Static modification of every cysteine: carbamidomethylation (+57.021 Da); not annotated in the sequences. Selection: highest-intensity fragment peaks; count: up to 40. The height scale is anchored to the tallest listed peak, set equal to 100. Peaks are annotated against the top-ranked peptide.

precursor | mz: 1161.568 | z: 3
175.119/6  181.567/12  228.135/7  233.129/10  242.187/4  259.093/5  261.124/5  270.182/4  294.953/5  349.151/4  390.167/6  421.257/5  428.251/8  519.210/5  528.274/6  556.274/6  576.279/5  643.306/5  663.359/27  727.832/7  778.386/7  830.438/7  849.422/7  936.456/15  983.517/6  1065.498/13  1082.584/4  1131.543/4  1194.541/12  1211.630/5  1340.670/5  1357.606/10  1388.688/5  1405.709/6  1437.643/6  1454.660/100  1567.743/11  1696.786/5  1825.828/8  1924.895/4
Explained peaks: 175.119 y1, 228.135 b2, 233.129 PY-CO internal, 242.187 K(ac)V-CO internal, 259.093 EE internal, 261.124 PY internal, 270.182 K(ac)V internal, 349.151 FNS internal, 390.167 PYE internal, 421.257 y3, 428.251 SK(ac)K(ac) internal, 519.210 PYEE internal, 576.279 b5, 663.359 y5, 727.832 y12^2, 778.386 y6, 849.422 y7, 936.456 y8, 1065.498 y9, 1131.543 b12, 1194.541 y10, 1357.606 y11, 1388.688 b14, 1437.643 y12-NH3, 1454.660 y12, 1567.743 y13, 1696.786 y14, 1825.828 y15, 1924.895 y16
Rank 1: LNFNSPGSSGGISK(ac)K(ac)VEELPYEESADNQFVR 0.90
Chemical formula: C152H232N40O54 | Explained intensity: 83% | Cleavages seen: 18 of 30 | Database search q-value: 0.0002 | From protein: FACT complex subunit SPT16 (SPT16, P32558) | Location: 594-624 | Taxon: Saccharomyces cerevisiae | Neutral mass: 3481.682 Da | Stretches of unproven order: L1-N2, F3-S5, P6-I12, S13-K14, N27-Q28, F29-V30

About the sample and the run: Source organism: Saccharomyces cerevisiae. Proteolytic enzyme: trypsin. Measured on Orbitrap Eclipse (HCD).